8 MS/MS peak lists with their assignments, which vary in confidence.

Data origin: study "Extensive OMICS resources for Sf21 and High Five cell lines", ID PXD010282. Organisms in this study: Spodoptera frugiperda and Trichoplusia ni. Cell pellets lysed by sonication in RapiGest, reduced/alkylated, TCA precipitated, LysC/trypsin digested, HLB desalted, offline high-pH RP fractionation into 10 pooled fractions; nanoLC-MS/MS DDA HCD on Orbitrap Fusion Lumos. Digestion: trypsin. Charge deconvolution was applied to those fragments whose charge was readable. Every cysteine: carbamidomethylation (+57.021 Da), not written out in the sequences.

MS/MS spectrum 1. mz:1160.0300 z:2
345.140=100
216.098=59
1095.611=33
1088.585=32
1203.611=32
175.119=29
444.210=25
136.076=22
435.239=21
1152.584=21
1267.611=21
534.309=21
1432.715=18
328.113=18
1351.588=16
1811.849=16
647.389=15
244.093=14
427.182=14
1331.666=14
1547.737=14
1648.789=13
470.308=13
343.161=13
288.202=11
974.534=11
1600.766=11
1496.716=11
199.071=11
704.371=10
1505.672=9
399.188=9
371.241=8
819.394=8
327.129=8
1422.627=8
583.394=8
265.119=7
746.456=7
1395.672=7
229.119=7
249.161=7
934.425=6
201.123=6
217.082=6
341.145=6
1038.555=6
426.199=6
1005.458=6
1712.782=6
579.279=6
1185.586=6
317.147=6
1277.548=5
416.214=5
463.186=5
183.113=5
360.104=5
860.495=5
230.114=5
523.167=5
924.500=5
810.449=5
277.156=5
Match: AGPDSPDQAYDNNNLQTTQ[Deamidated]IR
Estimated confidence: speculative
Alternatives: AGPDSPDQAYDNNNLQ[Deamidated]TTQIR (speculative); AGPDSPDQAYDNNN[Deamidated]LQTTQIR (speculative)
Positional isomers that this scan does not fully resolve.
Ion assignments under the best match: imm(Y) 136.076; y1 175.119; y2 288.202; b4 341.145; y7 860.495; y8 974.534; y9 1088.585; y10-NH3 1185.586

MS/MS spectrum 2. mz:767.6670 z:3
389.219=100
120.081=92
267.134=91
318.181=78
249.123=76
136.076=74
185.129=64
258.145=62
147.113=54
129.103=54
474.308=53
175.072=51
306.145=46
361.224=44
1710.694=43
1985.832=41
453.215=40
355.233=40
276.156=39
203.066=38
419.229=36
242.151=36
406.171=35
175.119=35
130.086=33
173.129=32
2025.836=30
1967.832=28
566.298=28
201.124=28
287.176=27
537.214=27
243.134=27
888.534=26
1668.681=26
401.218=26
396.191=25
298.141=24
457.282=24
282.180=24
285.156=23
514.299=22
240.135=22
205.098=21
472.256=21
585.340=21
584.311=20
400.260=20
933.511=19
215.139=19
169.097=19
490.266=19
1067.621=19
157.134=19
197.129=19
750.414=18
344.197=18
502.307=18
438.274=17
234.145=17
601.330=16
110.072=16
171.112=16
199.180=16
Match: DSLGNLIETIECNGNIEDEK with a calcium ion in place of two protons (+37.947 Da) (unlocalised)
Estimated confidence: speculative
Alternatives: SLAKFNAMQEAGSSDEDEDEK (speculative)
Another sequence also explains some of the peaks.
Ion assignments under the best match: y1-H2O 129.103; y1-NH3 130.086; y1 147.113; a2 175.072; b2 203.066; y2-H2O 258.145; y2 276.156; b3-H2O 298.141; b15 1668.681; y17-H2O 1967.832; y17 1985.832; b18 2025.836

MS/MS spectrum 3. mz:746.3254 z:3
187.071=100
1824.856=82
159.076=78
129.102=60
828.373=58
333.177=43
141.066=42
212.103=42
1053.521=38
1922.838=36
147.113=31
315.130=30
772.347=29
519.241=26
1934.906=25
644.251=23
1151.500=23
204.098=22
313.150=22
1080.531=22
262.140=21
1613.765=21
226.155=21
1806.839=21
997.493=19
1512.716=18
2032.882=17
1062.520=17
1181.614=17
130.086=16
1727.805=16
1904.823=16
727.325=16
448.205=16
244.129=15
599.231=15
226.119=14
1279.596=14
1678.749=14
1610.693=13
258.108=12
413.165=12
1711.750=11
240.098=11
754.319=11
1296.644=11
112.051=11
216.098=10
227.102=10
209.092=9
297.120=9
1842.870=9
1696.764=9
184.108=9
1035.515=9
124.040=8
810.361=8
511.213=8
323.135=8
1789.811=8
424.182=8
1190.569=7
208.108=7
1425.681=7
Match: GEQPNTSEDKPKT[Phospho]PEADADK
Estimated confidence: fair
Alternatives: none in contention
Ion assignments: y1-H2O 129.102; y1-NH3 130.086; y1 147.113; a2 159.076; internal-PN-CO 184.108; b2 187.071; internal-PE-H2O 209.092; internal-PN 212.103; internal-NT 216.098; internal-QP 226.119; internal-KP 226.155; internal-PE 227.102; internal-EQ-H2O 240.098; y2-H2O 244.129; internal-EQ 258.108; y2 262.140; b3-H2O 297.120; internal-PNT 313.150; b3 315.130; y3 333.177; internal-PEAD 413.165; y4 448.205; y5 519.241; internal-PEADAD 599.231; internal-PNTSED 644.251; y7-H2O 727.325; y8-H3PO4 828.373; y10-H3PO4 1053.521; y10 1151.500; y11-H3PO4 1181.614; y11 1279.596; y12-H3PO4 1296.644; y13-H3PO4 1425.681; y14-H3PO4 1512.716; y14 1610.693; y15-H3PO4 1613.765; y15 1711.750; y16-H3PO4 1727.805; y17-H3PO4 1824.856; y17 1922.838; y18-H2O 2032.882

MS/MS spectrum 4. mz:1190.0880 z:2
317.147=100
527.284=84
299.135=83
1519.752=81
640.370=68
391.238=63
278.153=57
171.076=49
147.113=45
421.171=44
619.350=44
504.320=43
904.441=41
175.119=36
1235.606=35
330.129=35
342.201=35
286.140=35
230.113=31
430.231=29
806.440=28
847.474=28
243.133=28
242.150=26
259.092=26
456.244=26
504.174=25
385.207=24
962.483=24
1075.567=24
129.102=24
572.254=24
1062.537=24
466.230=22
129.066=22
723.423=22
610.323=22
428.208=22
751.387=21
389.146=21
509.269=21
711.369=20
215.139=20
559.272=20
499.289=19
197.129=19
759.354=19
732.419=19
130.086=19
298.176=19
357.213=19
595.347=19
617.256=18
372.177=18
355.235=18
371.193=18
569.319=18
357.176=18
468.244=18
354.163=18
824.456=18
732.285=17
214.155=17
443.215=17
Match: STQIEEAVGNLCLDDIDILMK via the M+2 peak
Estimated confidence: firm
Alternatives: none in contention
Ion assignments: y1-H2O 129.102; y1-NH3 130.086; y1 147.113; b2-H2O 171.076; internal-QI-CO 214.155; internal-IE-CO 215.139; internal-TQ 230.113; internal-QI 242.150; internal-IE 243.133; internal-EE 259.092; y2 278.153; b3-H2O 299.135; b3 317.147; internal-EEA 330.129; internal-IDI 342.201; internal-EAVG 357.176; internal-QIE 371.193; internal-IEE 372.177; y3 391.238; b4 430.231; internal-IEEA 443.215; internal-CLDD 504.174; y4 504.320; b5 559.272; y5 619.350; y13-H2O 2+ 751.387; b7 759.354; y7 847.474; y8 962.483; y9 1075.567; y10 1235.606; y13 1519.752

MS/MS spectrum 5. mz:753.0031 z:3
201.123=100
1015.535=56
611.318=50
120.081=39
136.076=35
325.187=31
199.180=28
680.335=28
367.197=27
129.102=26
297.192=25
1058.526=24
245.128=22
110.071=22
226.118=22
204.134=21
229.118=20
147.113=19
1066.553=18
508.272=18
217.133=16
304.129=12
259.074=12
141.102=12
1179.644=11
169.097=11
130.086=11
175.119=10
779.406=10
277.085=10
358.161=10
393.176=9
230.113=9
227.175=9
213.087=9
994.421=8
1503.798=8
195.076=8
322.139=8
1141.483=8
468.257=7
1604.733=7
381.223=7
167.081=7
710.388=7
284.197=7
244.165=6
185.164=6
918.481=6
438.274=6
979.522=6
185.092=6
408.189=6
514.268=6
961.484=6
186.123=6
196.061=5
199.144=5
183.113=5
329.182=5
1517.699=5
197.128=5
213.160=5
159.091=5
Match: DIEM[Oxidation]FSMCEHHLVPFYGK via the M+1 peak
Estimated confidence: good
Alternatives: none in contention
Ion assignments: imm(H) 110.071; imm(F) 120.081; y1-H2O 129.102; y1-NH3 130.086; imm(Y) 136.076; y1 147.113; y2-H2O 186.123; a2 201.123; y2 204.134; b2 229.118; b3 358.161; y3 367.197; internal-PFY 408.189; y4 514.268; y5 611.318; y6 710.388; y12 1517.699; y13 1604.733

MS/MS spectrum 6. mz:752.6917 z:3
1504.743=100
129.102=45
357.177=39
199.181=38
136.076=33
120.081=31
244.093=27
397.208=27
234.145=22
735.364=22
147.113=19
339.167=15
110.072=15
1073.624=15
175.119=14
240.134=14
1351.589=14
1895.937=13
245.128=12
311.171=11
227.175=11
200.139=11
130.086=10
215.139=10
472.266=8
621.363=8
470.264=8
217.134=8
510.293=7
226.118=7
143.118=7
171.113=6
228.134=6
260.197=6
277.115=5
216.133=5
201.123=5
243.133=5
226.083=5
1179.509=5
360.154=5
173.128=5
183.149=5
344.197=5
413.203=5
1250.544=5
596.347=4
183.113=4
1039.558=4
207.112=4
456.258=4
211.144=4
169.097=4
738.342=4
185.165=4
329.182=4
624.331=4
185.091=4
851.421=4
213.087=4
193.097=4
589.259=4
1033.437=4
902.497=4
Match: IIGYDPFVTAEQ[Deamidated]CASFHATK
Estimated confidence: fair
Alternatives: none in contention
Ion assignments: imm(H) 110.072; imm(F) 120.081; y1-H2O 129.102; y1-NH3 130.086; imm(Y) 136.076; y1 147.113; a2 199.181; b2 227.175; internal-PFV 344.197; internal-DPF 360.154; y4 456.258; y9-NH3 1033.437; y10 1179.509; y11 1250.544; y12 1351.589

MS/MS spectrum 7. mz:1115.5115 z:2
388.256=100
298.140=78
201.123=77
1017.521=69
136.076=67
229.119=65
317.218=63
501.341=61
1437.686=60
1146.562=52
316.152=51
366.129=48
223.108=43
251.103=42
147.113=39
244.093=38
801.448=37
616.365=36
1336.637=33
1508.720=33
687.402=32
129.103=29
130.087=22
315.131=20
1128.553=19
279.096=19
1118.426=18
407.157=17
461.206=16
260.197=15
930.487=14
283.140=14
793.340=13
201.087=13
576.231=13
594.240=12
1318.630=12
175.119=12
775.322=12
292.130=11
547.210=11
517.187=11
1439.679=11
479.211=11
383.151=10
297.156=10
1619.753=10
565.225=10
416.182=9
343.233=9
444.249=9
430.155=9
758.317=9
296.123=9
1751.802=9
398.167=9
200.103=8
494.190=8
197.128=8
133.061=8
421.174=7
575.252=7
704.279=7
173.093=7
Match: DLSYDQATW[Trp->Kynurenin]ESENADIAGLK
Estimated confidence: good
Alternatives: none in contention
Ion assignments: y1-H2O 129.103; y1-NH3 130.087; imm(Y) 136.076; y1 147.113; internal-AT 173.093; internal-QA 200.103; a2 201.123; internal-SY-CO 223.108; b2 229.119; internal-DQ 244.093; internal-SY 251.103; y2 260.197; internal-YD 279.096; internal-TW[Trp->Kynurenin] 292.130; b3-H2O 298.140; internal-DQA 315.131; b3 316.152; y3 317.218; internal-SYD 366.129; y4 388.256; internal-YDQ 407.157; internal-TW[Trp->Kynurenin]E 421.174; internal-ENAD 430.155; b4-H2O 461.206; b4 479.211; internal-SYDQ 494.190; y5 501.341; b5-H2O 576.231; b5 594.240; y6 616.365; y7 687.402; b7-H2O 775.322; b7 793.340; y8 801.448; y9 930.487; y10 1017.521; y11-H2O 1128.553; y11 1146.562; y12-H2O 1318.630; y12 1336.637; y13 1437.686; y14 1508.720; y15-NH3 1619.753; y16 1751.802

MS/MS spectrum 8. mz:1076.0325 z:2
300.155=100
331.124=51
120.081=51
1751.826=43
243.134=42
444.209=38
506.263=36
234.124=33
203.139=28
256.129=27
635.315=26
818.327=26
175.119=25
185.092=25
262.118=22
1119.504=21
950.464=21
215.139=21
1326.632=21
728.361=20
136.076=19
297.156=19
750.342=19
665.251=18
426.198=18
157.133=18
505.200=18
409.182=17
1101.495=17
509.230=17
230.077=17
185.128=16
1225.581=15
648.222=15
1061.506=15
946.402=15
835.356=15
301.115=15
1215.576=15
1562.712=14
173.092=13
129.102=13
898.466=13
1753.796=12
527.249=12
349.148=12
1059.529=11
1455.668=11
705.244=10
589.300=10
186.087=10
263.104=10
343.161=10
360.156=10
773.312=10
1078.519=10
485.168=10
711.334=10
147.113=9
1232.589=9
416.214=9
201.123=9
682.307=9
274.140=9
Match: ANDSNYGLGAGVITNDITTALA
Estimated confidence: good
Alternatives: none in contention
Ion assignments: imm(Y) 136.076; y2-H2O 185.128; b2 186.087; y2 203.139; internal-TTA-H2O 256.129; internal-TTA 274.140; b3 301.115; internal-TND 331.124; internal-NDI 343.161; internal-ITND 444.209; b5-NH3 485.168; b6-NH3 648.222; b6 665.251; b7-NH3 705.244; b8-NH3 818.327; b8 835.356; b12-H2O 1101.495; b12 1119.504; b13 1232.589; b16 1562.712